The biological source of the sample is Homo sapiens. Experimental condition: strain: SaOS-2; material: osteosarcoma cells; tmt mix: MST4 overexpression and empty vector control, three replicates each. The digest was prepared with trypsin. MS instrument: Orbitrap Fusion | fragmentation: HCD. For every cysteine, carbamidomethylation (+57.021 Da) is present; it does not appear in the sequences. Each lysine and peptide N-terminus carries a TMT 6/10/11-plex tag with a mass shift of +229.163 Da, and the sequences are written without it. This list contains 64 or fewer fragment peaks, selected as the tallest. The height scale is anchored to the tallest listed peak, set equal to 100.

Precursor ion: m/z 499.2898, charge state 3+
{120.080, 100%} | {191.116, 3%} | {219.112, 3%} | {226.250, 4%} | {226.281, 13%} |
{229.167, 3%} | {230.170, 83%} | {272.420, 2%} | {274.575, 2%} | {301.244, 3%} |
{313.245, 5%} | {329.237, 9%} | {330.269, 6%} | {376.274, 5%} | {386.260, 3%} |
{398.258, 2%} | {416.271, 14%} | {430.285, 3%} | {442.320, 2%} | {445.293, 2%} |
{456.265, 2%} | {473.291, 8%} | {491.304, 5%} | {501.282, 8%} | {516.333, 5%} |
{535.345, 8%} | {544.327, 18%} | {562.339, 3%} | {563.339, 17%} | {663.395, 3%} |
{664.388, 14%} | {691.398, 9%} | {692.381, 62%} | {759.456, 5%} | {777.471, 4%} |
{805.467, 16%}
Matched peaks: none
Best match: not identified